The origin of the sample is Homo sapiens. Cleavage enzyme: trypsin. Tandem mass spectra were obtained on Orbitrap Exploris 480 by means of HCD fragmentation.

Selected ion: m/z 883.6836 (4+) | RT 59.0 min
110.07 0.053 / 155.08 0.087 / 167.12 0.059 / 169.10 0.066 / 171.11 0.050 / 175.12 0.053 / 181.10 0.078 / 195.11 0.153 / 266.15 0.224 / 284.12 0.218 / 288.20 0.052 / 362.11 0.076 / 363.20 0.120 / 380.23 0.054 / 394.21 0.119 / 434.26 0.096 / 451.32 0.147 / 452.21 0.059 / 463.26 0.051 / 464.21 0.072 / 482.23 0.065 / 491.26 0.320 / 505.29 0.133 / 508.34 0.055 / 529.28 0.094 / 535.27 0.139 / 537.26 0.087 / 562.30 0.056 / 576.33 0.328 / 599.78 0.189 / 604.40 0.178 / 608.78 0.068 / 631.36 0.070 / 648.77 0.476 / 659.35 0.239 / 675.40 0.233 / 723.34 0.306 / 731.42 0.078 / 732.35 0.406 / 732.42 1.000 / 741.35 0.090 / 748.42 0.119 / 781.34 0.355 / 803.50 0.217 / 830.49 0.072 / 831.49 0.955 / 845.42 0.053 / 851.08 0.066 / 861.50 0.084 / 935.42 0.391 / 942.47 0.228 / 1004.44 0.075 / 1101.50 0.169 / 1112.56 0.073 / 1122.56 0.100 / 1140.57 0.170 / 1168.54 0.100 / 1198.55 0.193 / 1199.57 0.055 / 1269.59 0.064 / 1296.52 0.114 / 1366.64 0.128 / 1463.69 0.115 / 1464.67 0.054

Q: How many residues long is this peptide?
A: Peptide length = 32 residues.

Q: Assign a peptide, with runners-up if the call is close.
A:
#1 (tmtpro)-EAAVGVPPPAQPAPGEPTPPAPPS(ph)PDWTSSSR, 0.99

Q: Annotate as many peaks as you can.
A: b5 (732.42), b6 (831.49), y11^2 (648.77), y14-98^2 (732.35), y8 (935.42), y14^2 (781.34), b3 (576.33), PPPAQ internal (491.26), y6 (723.34), b4 (675.40), PPA internal (266.15), PGE internal (284.12), a6 (803.50), y11-98 (1198.55), y11-98^2 (599.78), y10-98 (1101.50), PP internal (195.11), b2 (505.29), y13-98 (1366.64), PPPA internal (363.20), PPAQ internal (394.21), y14-98 (1463.69), y11 (1296.52), b1 (434.26), PG internal (155.08), y5 (537.26), PPS(ph) internal (362.11), y9-98 (1004.44), PA internal (169.10), PGEPT internal (482.23), y12-98 (1269.59), PAPGE internal (452.21), PP-28 internal (167.12), PPAQPA internal (562.30), y1 (175.12), AV internal (171.11)

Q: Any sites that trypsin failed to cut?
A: It has none.

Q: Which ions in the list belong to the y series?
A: y1, y5, y6, y8, y11 and y14.

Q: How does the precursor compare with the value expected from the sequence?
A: The calculated value is m/z 883.6834, and the resulting error is +0.3 ppm.

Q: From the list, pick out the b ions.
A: b1, b2, b3, b4, b5 and b6.